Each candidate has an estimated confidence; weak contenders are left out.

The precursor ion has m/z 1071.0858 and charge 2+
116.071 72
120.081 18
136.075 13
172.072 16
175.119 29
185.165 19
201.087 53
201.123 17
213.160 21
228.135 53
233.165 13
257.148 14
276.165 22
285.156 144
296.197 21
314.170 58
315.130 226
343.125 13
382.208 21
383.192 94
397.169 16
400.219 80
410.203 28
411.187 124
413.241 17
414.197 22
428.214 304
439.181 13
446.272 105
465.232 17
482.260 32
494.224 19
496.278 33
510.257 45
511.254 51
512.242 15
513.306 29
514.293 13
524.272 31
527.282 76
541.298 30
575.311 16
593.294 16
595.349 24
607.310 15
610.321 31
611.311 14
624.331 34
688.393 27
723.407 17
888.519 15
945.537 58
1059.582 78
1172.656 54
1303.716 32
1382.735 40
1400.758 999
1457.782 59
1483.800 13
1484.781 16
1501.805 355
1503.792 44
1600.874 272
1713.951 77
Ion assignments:
175.12 y1
276.17 y2
446.27 y4
575.31 y5
688.39 y6
888.52 y8
945.54 y9
1059.58 y10
1172.66 y11
1400.76 y13
1501.81 y14
1600.87 y15
1713.95 y16
228.14 b2
285.16 b3
428.21 b4
541.30 b5
1382.74 y13-H2O
1483.80 y14-H2O
1484.78 y14-NH3
410.20 b4-H2O
411.19 b4-NH3
524.27 b5-NH3
723.41 b7-H2O
400.22 a4
513.31 a5
172.07 internal NG
185.17 internal IV-CO
201.09 internal GE[+14.0157]
201.12 internal VT
213.16 internal IV
257.15 internal E[+14.0157]I
314.17 internal GE[+14.0157]I
315.13 internal NGE[+14.0157]
413.24 internal GE[+14.0157]IV
Suggested sequence: INGE[+14.0157]IVTPMLNGSILEGITR 90%
Calculated mass: 2140.1562 Da | Precursor mass error: +0.4 ppm | Explained intensity: 80% | Cleavages seen: 15 of 19 | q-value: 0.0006 | Protein match: Branched-chain-amino-acid aminotransferase 2 (ilvK, P39576) | Residues: 243-262 | Organism: Bacillus subtilis | Order not shown by the fragments: I1-N2, P8-M9, S13-I14, G17-I18

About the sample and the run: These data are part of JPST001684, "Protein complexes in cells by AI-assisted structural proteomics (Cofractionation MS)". Material from Bacillus subtilis subsp. subtilis str. 168 was analysed. Protease used: trypsin. For these measurements the instrument was Q Exactive.